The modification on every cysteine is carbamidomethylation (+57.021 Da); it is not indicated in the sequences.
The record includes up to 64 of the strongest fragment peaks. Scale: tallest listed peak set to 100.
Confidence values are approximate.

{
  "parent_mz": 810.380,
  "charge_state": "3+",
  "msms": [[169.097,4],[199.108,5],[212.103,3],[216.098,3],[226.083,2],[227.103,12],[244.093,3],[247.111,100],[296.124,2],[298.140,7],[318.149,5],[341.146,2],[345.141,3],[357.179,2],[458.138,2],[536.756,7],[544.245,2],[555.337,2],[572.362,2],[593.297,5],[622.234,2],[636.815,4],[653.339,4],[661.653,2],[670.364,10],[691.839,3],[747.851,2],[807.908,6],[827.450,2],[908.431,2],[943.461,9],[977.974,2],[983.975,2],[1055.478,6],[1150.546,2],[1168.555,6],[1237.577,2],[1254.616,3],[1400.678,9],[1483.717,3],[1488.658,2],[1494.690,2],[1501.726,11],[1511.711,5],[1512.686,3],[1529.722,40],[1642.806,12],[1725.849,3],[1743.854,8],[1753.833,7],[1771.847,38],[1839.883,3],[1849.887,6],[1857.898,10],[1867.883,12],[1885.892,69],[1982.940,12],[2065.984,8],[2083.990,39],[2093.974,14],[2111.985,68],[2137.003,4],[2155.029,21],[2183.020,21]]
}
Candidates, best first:
1) ERLRDGTDEISQELENPEAPM: 0.99
PTMs: none | Chemical formula: C99H161N29O40S | Share of listed intensity explained: 91% | Cleavage: one end was not made by the enzyme | Order taken from the database: R2-R4, G6-D8, P20-M21
Ions assigned:
169.10 → int(AP)
199.11 → int(PE-CO)
212.10 → int(NP)
216.10 → int(SQ)
226.08 → int(EN-H2O)
227.10 → int(PE)
244.09 → int(EN)
247.11 → y_2+
298.14 → int(PEA)
318.15 → y_3+
341.15 → int(ENP)
345.14 → int(SQE)
357.18 → int(LEN)
536.76 → b_9++
544.25 → y_5+
555.34 → b_4+
593.30 → b_10++
636.82 → b_11++
653.34 → b_5-NH3+
670.36 → b_5+
691.84 → b_12-H2O++
943.46 → b_8+
1055.48 → b_9-NH3+
1150.55 → y_20++
1168.56 → b_10-NH3+
1254.62 → b_11-H2O+
1400.68 → b_12+
1501.73 → a_13+
1511.71 → b_13-H2O+
1512.69 → b_13-NH3+
1529.72 → b_13+
1642.81 → b_14+
1743.85 → a_15+
1753.83 → b_15-H2O+
1771.85 → b_15+
1857.90 → a_16+
1867.88 → b_16-H2O+
1885.89 → b_16+
1982.94 → b_17+
2083.99 → a_18+
2093.97 → b_18-H2O+
2111.99 → b_18+
2155.03 → a_19+
2183.02 → b_19+

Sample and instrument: The sample was taken from Caenorhabditis elegans. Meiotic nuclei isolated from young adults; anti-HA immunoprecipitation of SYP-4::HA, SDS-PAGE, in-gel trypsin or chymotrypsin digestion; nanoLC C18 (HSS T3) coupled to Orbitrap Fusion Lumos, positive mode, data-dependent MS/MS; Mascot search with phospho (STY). Recorded for this sample: strain: syp-4::ha(ie29); gfp::cosa-1(meIs8); genotype: HA-tagged SYP-4, GFP-tagged COSA-1; material: meiotic nuclei from germline; time: young adult (48 hours after L1); medium: peptone-enriched nematode growth medium with E. coli OP50; treatment: bait: anti-HA antibody (SYP-4::HA); extract: anti-HA immunoprecipitation, in-gel digestion. The digestion used chymotrypsin.